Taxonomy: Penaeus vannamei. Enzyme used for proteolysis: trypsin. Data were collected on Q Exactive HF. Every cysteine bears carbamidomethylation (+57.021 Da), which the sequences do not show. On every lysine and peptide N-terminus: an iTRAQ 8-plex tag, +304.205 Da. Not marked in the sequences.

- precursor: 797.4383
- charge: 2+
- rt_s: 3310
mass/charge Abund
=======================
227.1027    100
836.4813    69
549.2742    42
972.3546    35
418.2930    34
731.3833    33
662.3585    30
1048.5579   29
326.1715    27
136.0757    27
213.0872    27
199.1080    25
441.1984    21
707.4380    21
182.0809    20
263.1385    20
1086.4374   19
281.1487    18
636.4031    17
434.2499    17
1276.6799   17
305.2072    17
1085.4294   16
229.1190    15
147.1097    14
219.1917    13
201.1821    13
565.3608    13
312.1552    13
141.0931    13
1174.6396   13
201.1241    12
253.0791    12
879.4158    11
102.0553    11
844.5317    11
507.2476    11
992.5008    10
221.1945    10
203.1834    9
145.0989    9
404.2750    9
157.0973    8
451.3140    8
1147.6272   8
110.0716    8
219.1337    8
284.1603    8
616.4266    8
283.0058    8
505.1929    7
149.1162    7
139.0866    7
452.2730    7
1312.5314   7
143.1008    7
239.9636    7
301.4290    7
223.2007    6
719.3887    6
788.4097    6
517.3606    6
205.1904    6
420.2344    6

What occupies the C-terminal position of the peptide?
S (serine).

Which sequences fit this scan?
LFAAEPDVEVLS, probability 0.99

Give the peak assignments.
E immonium	102.0553
y2-H2O	201.1241
y2	219.1337
internal PDV	312.1552
b1	418.2930
internal EPDV	441.1984
b2	565.3608
b3	636.4031
b4	707.4380
b5	836.4813
b7	1048.5579
b8	1147.6272
b9	1276.6799

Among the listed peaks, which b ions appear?
b1, b2, b3, b4, b5, b7, b8 and b9.